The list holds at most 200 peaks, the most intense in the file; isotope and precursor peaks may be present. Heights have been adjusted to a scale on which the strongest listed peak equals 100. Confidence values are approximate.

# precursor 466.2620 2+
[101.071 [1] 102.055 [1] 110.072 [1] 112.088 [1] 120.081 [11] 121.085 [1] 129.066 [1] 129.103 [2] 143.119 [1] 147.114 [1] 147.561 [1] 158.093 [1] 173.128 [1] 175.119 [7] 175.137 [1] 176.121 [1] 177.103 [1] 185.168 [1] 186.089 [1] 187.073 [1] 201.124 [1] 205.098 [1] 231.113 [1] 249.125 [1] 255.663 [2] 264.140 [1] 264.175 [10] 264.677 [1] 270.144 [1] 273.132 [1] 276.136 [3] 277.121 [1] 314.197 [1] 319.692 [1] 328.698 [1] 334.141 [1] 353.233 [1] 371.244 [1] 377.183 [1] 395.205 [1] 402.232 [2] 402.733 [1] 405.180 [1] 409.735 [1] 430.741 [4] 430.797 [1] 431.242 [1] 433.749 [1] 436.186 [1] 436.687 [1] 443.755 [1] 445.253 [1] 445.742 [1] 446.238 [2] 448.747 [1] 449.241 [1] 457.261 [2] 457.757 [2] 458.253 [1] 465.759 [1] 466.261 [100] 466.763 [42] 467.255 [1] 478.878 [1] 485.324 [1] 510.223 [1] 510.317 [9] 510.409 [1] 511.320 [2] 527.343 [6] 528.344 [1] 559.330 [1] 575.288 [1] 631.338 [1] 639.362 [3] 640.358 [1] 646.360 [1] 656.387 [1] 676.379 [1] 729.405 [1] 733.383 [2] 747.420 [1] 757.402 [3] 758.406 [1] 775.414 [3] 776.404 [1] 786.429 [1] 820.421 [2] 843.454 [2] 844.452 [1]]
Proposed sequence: AGFEPVRR
Conf.: 95%
Modifications: none
Formula: C41H66N14O11
Theoretical neutral mass: 930.5035 Da
Precursor error: +6.3 ppm
Matched intensity: 87%
Bond coverage: 5 of 7
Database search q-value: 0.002
Source protein: Cyclic dehypoxanthine futalosine synthase (mqnC, A0A4V0YQV2)
Position in protein: 331-338
Stretches of unproven order: P5-R7
Annotated peaks: prec++ at 466.26; prec++ 13C at 466.76; F immonium at 120.08; y4++ at 264.18; y4-NH3 at 510.32; y1 at 175.12; y4 at 527.34; y7++ at 430.74; b3 at 276.14; b7 at 757.40; y5-NH3 at 639.36; y6++ at 402.23; y4-NH3 13C at 511.32; prec-H2O++ at 457.26; y4-NH3++ at 255.66; y7-NH3 at 843.45; y4++ 13C at 264.68; int FE at 277.12; a4 at 377.18; y5 at 656.39; R-NH3 immonium at 112.09; y6++ 13C at 402.73; int GF at 205.10; y7++ 13C at 431.24; b7 13C at 758.41; a7 at 729.41; int FE-CO at 249.13; y6-NH3 at 786.43; y4 13C at 528.34; E immonium at 102.06; b2 at 129.07; int GF-CO at 177.10; b4 at 405.18; int PVR at 353.23; y1-NH3 at 158.09; y5++ at 328.70; int GFE at 334.14; F immonium 13C at 121.09; y5-H2O++ at 319.69; a2 at 101.07; y7-NH3 13C at 844.45; y2-NH3 at 314.20; y1 13C at 176.12

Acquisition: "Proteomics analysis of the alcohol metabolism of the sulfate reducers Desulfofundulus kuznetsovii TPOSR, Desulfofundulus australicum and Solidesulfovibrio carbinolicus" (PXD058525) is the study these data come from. Conditions of this sample: material: cells; genotype: wild type; treatment: electron donor: methanol; dose: 20 mM; medium: sulfate basal medium with cobalt and vitamin B12; time: mid-exponential phase. Digestion of the proteins employed trypsin. For these measurements the instrument was Orbitrap Exploris 480 and fragmentation was done by HCD.